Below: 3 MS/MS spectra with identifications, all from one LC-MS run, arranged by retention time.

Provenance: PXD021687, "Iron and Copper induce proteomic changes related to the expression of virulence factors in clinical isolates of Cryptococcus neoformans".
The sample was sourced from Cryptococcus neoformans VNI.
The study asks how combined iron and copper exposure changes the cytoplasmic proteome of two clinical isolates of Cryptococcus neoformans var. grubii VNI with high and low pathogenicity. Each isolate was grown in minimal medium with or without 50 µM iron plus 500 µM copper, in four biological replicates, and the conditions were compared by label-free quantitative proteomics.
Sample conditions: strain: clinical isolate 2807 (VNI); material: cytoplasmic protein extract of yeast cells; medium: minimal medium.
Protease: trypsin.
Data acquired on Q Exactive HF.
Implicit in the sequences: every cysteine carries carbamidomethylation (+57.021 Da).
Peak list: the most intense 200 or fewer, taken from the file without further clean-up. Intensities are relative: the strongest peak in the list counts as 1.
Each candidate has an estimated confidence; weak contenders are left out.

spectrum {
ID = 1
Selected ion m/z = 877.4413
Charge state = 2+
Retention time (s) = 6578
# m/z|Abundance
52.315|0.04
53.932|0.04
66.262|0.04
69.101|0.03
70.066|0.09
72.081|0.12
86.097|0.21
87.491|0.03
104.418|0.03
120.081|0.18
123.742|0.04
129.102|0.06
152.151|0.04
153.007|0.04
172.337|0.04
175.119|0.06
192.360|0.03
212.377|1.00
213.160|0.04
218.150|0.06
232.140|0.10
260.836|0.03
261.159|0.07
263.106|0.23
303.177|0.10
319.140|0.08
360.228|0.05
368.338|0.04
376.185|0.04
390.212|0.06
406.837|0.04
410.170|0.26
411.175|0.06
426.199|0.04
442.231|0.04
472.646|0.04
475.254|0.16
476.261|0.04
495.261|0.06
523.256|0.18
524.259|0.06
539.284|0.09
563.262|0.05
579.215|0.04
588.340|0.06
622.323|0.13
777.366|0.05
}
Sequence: FDFIVLGGGAGGCTVAGR, 0.85
Modified residues: only the fixed ones
Share of listed intensity explained: 47%
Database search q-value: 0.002
Order taken from the database: F1-D2, L6-A10, G11-V15
Ion assignments: y1 at 175.119 | y2 at 232.140 | y3 at 303.177 | y8 at 777.366 | b2 at 263.106 | b3 at 410.170 | b4 at 523.256 | b5 at 622.323 | a4 at 495.261 | int(FIV) at 360.228 | int(DFI) at 376.185 | int(DFIV) at 475.254 | immonium V at 72.081 | immonium L/I at 86.097 | immonium F at 120.081 | b3 isotope at 411.175 | int(DFIV) isotope at 476.261 | b4 isotope at 524.259

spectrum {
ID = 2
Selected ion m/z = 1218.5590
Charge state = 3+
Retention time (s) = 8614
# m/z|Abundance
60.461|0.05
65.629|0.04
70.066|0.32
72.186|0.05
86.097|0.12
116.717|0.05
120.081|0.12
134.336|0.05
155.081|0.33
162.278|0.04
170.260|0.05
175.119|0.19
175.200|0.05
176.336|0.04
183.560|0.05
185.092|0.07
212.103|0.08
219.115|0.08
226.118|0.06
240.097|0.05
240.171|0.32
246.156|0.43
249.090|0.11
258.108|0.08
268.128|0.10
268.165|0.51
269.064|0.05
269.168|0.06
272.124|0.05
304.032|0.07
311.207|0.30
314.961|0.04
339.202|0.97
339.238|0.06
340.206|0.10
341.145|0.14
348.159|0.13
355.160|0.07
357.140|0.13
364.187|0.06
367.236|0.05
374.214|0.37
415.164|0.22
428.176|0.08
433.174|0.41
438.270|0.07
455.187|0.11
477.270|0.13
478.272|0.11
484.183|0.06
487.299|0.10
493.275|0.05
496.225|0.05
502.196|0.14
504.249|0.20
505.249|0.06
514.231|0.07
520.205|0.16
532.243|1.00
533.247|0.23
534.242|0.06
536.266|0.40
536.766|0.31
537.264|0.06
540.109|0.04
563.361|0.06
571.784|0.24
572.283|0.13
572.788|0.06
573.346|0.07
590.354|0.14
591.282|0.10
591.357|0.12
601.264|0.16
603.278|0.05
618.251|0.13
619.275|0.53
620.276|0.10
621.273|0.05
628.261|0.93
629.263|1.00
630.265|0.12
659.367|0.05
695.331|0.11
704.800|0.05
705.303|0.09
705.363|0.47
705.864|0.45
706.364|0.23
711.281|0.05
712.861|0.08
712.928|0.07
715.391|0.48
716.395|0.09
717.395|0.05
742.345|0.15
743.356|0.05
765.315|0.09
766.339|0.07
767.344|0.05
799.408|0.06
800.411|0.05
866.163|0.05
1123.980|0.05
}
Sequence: NPENYFSDIEQAAFSPSTM(+15.99)VPGIAPSGDPMLQAR, 0.85
Modified residues: oxidation on M19
Share of listed intensity explained: 52%
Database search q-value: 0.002
Order taken from the database: N1-P2, S7-V20, P21-I23, P25-D28, P29-M30
Ion assignments: y1 at 175.119 | y2 at 246.156 | y3 at 374.214 | y4 at 487.299 | y6 at 715.391 | y10^2 at 536.266 | y11^2 at 571.784 | y14^2 at 705.363 | b2 at 212.103 | b3 at 341.145 | b4 at 455.187 | b5 at 618.251 | b6 at 765.315 | int(PGI) at 268.165 | int(SPS) at 272.124 | int(PGIA) at 339.202 | int(TM(+15.99)V) at 348.159 | int(PSGD) at 357.140 | int(VPGI) at 367.236 | int(PSTM(+15.99)) at 433.174 | int(PSTM(+15.99)V) at 532.243 | immonium P at 70.066 | immonium L/I at 86.097 | immonium F at 120.081 | int(PGI) isotope at 269.168 | int(PGIA) isotope at 340.206 | int(PSTM(+15.99)V) isotope at 533.247 | y10^2 isotope at 536.766 | y10^2 2nd isotope at 537.264 | y11^2 isotope at 572.283 | y11^2 2nd isotope at 572.788 | y14^2 isotope at 705.864 | y14^2 2nd isotope at 706.364 | y6 isotope at 716.395 | y6 2nd isotope at 717.395

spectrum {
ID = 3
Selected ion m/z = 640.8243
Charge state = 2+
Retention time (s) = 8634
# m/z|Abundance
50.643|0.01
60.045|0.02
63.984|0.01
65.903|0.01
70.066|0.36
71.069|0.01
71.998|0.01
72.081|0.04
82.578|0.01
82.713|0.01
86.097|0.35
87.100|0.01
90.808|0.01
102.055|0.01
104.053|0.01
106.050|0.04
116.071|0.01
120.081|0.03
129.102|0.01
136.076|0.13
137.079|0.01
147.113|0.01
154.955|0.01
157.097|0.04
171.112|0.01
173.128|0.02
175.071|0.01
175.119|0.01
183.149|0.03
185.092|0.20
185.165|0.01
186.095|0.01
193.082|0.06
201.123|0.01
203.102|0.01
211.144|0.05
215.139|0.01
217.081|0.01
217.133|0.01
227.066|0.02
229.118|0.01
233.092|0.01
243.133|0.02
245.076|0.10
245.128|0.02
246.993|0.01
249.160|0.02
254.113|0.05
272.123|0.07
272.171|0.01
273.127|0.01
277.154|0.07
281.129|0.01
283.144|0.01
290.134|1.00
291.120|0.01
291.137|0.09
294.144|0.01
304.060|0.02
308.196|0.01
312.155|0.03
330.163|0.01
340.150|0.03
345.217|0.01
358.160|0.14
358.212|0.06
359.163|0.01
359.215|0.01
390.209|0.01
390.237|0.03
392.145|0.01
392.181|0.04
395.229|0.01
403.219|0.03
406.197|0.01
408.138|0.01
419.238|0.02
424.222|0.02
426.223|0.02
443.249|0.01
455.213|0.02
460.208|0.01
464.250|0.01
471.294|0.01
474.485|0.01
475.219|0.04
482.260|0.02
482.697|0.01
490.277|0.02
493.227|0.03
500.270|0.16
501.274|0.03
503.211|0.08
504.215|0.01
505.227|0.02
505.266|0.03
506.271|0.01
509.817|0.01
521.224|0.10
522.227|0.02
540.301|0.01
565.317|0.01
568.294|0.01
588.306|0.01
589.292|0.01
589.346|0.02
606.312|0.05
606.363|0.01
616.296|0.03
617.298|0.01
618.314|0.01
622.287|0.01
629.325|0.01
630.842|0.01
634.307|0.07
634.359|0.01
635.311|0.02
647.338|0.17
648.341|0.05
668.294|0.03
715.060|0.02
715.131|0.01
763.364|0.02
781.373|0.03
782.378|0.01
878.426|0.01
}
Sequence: EDIYLFPLPSS, 0.99
Modified residues: none
Share of listed intensity explained: 84%
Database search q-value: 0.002
Order taken from the database: E1-D2
Ion assignments: y1 at 106.050 | y2 at 193.082 | y3 at 290.134 | y4 at 403.219 | y5 at 500.270 | y6 at 647.338 | b2 at 245.076 | b3 at 358.160 | b4 at 521.224 | b5 at 634.307 | b6 at 781.373 | b7 at 878.426 | y2-18 at 175.071 | y3-18 at 272.123 | y5-18 at 482.260 | y6-18 at 629.325 | b2-18 at 227.066 | b3-18 at 340.150 | b4-18 at 503.211 | b5-18 at 616.296 | b6-18 at 763.364 | a1 at 102.055 | a2 at 217.081 | a3 at 330.163 | a4 at 493.227 | a5 at 606.312 | int(PS-28) at 157.097 | int(PL-28) at 183.149 | int(PS) at 185.092 | int(DI-28) at 201.123 | int(PL) at 211.144 | int(FP-28) at 217.133 | int(DI) at 229.118 | int(FP) at 245.128 | int(IY-28) at 249.160 | int(IY) at 277.154 | int(PLP) at 308.196 | int(LFP) at 358.212 | int(IYL) at 390.237 | int(DIY) at 392.181 | int(PLPS) at 395.229 | int(YLF) at 424.222 | int(LFPL) at 471.294 | int(DIYL) at 505.266 | immonium S at 60.045 | immonium P at 70.066 | immonium L/I at 86.097 | immonium F at 120.081 | immonium Y at 136.076 | immonium P isotope at 71.069 | immonium L/I isotope at 87.100 | immonium Y isotope at 137.079 | int(PS) isotope at 186.095 | y3-18 isotope at 273.127 | y3 isotope at 291.137 | b3 isotope at 359.163 | int(LFP) isotope at 359.215 | y5 isotope at 501.274 | b4-18 isotope at 504.215 | int(DIYL) isotope at 506.271 | b4 isotope at 522.227 | b5-18 isotope at 617.298 | b5 isotope at 635.311 | y6 isotope at 648.341 | b6 isotope at 782.378